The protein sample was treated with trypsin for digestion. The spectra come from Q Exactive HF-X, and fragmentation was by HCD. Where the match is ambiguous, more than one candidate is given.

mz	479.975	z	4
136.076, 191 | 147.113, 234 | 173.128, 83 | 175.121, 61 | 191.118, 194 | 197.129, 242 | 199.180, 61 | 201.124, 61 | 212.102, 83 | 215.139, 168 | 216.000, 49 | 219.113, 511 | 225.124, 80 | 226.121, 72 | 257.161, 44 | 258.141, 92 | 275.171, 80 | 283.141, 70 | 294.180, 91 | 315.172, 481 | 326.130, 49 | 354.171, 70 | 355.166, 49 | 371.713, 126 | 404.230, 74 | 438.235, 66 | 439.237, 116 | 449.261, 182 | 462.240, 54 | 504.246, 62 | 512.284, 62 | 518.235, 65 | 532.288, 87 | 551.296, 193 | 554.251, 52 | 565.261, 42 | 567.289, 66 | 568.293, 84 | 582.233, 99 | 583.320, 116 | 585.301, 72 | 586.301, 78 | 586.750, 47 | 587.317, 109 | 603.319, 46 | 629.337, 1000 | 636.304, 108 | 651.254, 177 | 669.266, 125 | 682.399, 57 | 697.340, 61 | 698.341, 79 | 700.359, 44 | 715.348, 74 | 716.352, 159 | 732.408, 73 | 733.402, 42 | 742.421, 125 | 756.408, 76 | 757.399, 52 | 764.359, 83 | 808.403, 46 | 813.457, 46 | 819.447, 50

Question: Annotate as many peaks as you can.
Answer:
* 147.113 = y1
* 551.296 = y10²⁺
* 136.076 = Imm-Y
* 651.254 = b5-H2O
* 669.266 = b5
* 583.320 = y5
* 582.233 = b4
* 294.180 = y2
* 283.141 = internal PNA
* 518.235 = b13³⁺
* 512.284 = y4
* 682.399 = y6
* 819.447 = y7
* 326.130 = b5-H2O²⁺

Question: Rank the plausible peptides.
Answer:
#1 M(+15.99)RYDSM(+15.99)PNAHVAFAFK, probability 0.99
Probably mixed in: LM(+15.99)ATAVAGAAM(+15.99)EAAK, 3+, precursor 479.91. Ions: b5 504.246, y5 565.261, b6 603.319, y6 636.304, y8 764.359